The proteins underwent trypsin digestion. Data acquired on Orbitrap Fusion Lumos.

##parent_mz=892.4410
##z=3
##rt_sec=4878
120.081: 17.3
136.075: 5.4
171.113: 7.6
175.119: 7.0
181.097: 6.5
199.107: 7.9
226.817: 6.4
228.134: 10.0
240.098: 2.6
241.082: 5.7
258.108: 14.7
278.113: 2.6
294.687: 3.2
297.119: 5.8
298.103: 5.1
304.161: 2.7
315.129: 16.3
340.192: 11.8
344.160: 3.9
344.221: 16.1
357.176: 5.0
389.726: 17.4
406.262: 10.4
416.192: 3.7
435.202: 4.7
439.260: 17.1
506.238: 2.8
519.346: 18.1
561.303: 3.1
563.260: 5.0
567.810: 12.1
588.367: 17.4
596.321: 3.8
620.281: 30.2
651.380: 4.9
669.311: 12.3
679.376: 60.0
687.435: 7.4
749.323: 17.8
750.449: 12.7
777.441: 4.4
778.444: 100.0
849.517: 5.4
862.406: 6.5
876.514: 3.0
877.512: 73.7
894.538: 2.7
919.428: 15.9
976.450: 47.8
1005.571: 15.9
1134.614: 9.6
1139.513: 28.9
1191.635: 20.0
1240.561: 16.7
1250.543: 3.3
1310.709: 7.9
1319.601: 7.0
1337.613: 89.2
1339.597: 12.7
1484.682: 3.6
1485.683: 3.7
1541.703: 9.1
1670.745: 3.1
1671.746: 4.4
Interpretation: (tmtpro)-TLC(cam)VVQEGFPTYGGLEGGAMER 0.99
Elemental formula: C110[13C]7H184N28[15N]2O37S2
Precursor mass error: -1.6 ppm
Measured neutral mass: 2674.301 Da
Order not fixed by the main ion series: none
Matched peaks: 778.444 b4, 1337.613 y13, 877.512 b5, 679.376 b3, 976.450 y10, 620.281 y6, 1139.513 y11, 1191.635 b8, 519.346 b2, 749.323 y7, 120.081 imm F, 1240.561 y12, 315.129 internal-QEG, 1005.571 b6, 919.428 y9, 258.108 internal-QE, 750.449 a4, 669.311 y13 2+, 406.262 b1, 228.134 internal-VQ, 1134.614 b7, 1541.703 y15, 199.107 internal-PT, 171.113 internal-GL, 1319.601 y13-H2O, 175.119 y1, 181.097 internal-PT-H2O, 862.406 y8, 297.119 internal-QEG-H2O, 849.517 a5, 136.075 imm Y, 357.176 internal-VQE, 563.260 y5, 651.380 a3, 435.202 y3, 1671.746 y16 13C, 1485.683 y14 13C, 1484.682 y14, 1670.745 y16, 506.238 y4, 304.161 y2, 278.113 internal-YGG, 240.098 internal-QE-H2O